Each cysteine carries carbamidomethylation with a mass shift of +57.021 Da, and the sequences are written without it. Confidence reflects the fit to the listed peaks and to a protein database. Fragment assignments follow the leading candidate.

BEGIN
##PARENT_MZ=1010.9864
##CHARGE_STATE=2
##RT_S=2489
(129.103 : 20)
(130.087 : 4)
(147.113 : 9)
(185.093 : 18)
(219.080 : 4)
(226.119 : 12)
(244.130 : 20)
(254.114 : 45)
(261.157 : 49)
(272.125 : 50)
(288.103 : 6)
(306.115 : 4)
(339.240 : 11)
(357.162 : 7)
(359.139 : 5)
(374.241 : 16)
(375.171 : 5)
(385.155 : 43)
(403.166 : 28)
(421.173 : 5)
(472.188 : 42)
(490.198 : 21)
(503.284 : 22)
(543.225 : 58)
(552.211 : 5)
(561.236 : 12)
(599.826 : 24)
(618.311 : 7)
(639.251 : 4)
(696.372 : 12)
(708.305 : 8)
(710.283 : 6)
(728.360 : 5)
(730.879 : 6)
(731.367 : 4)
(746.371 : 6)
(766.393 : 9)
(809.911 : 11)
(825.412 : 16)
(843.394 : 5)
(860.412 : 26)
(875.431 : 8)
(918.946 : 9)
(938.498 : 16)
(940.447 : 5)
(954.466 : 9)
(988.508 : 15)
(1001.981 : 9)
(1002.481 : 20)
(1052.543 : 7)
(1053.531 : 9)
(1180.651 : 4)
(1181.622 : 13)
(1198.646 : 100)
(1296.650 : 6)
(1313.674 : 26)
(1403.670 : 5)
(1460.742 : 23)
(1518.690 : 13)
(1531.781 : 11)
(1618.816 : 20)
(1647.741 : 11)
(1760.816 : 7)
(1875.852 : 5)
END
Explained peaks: y1 +K 147.113, y2 +N 261.157, y3 +I 374.241, y4 +E 503.284, y5 +D 618.311, y6 +Q 746.371, y7 +N 860.412, y8 +K 988.508, y10 +PL 1198.646, y10++ 599.826, y11 +D 1313.674, y12 +F 1460.742, y12++ 730.879, y13 +A 1531.781, y13++ 766.393, y14 +S 1618.816, y14++ 809.911, y15++ +M 875.431, y16++ +S 918.946, y17++ +A 954.466, b2 +[+42.0106]-AA 185.093, b3 +S 272.125, b4 +M 403.166, b5 +S 490.198, b6 +A 561.236, b7 +F 708.305, b13 1403.670, b14 +D 1518.690, b15 +E 1647.741, b16 +I 1760.816, y1-H2O 129.103, y1-NH3 130.087, y6-H2O 728.360, y7-NH3 843.394, y10-NH3 1181.622, y11-NH3 1296.650, b3-H2O 254.114, b4-H2O 385.155, b5-H2O 472.188, b6-H2O 543.225, a3 244.130, a4 375.171, prec-H2O++ 1001.981, prec-NH3++ 1002.481, int SM 219.080, int SMS-H2O 288.103, int SMS 306.115, int PLK 339.240, int SAFD 421.173, int PLKNQD 696.372
Interpretation: [+42.0106]-AASMSAFDPLKNQDEINK
Conf.: 99%
Modifications: acetylation on the N-terminus; Monoisotopic mass: 2019.9572 Da; Cleavages seen: 16 of 17; Source protein: Protein TFG (TFG, Q92734); Residues: 162-179; Precursor neutral mass: 2019.958 Da; Order not shown by the fragments: P9-L10

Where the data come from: This one is from Homo sapiens. Fragmentation technique: HCD.